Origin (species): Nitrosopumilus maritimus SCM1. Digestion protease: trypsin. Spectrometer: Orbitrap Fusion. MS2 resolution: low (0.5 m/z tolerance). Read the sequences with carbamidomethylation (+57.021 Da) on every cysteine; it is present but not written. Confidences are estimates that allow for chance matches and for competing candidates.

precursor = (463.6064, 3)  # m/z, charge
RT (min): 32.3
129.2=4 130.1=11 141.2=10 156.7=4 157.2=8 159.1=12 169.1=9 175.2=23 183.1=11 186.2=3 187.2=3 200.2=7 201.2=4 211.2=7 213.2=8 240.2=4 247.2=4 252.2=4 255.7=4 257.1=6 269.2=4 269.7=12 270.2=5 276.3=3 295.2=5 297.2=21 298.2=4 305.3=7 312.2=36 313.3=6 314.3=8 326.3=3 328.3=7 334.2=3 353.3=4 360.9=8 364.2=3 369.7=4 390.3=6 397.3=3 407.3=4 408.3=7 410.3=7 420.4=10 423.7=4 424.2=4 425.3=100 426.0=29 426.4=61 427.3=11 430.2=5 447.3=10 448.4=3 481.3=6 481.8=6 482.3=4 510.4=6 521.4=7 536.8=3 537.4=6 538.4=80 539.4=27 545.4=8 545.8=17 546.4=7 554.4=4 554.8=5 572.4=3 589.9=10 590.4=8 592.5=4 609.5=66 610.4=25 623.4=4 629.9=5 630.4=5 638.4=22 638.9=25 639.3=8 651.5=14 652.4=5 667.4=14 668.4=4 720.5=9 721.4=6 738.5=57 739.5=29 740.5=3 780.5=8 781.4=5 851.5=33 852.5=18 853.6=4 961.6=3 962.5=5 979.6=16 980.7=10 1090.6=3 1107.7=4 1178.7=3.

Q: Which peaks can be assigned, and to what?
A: y1 at 175.2; y2 at 312.2; y3 at 425.3; y3^2+ at 213.2; y5 at 609.5; y6 at 738.5; y6^2+ at 369.7; y8 at 979.6; y9 at 1107.7; y9^2+ at 554.4; y10 at 1178.7; y10^2+ at 589.9; y11^2+ at 638.4; b2 at 211.2; b4 at 410.3; b6 at 651.5; b6^2+ at 326.3; b7 at 780.5; y2-NH3 at 295.2; y3-H2O at 407.3; y3-NH3 at 408.3; y6-H2O at 720.5; y9-H2O^2+ at 545.4; a2 at 183.1; y4^2+ or b5^2+ at 269.7; y4 or b5 at 538.4; y7 or b8 at 851.5; y5 M+1 at 610.4; b6 M+1 at 652.4; y6 M+1 at 739.5; y8 M+1 at 980.7

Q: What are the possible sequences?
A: IPAQQLEALLHR (confidence 99%)

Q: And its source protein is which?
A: pyruvate, phosphate dikinase (Nmar_0951, A9A2D6), residues 371 to 382.

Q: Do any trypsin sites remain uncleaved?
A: The peptide contains none.

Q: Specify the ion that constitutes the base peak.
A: The peak at m/z 425.3 belongs to y3, i.e. the last 3 residues (LHR), charge 1+.

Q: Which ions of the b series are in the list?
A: b2, b4, b6 and b7.